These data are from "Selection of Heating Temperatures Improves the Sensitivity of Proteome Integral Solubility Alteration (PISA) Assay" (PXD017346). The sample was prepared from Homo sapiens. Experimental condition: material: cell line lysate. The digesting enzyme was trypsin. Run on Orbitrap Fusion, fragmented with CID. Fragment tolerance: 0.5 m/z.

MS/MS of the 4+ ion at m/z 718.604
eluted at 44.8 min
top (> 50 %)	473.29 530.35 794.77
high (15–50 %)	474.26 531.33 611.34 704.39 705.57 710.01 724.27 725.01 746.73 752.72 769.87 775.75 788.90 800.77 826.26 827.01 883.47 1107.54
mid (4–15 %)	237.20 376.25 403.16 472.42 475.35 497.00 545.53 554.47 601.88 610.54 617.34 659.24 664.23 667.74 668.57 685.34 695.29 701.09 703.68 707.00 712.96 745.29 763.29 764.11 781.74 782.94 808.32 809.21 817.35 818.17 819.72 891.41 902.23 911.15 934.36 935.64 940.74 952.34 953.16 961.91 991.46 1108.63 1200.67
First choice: C(cam)ELSSSVQTDINLPYLTMDSSGPK(tmt)
Conf.: confident
PTMs: carbamidomethylation on C1 and a TMT 6/10/11-plex tag on K24; Chemical formula: C119[13C]4H200N29[15N]O44S2; Theoretical neutral mass: 2870.3881 Da; Bond coverage: 15 of 23; Taxon: Homo sapiens; Stretches of unproven order: C1-L3, I11-N12, P14-L16, M18-D19
Annotation: y2(2+) 237.20, y1 376.25, b3 403.16, y2 473.29, y2 13C 474.26, y3 530.35, y3 13C 531.33, y4 617.34, b6 664.23, b12(2+) 667.74, y5 704.39, y11(2+) 712.96, b13(2+) 724.27, b7-H2O 745.29, b7 763.29, y12(2+) 769.87, y13-H2O(2+) 817.35, y14(2+) 883.47, b8 891.41, b16(2+) 911.15, y15(2+) 940.74, b17(2+) 961.91, y16(2+) 991.46, b10 1107.54, b10 13C 1108.63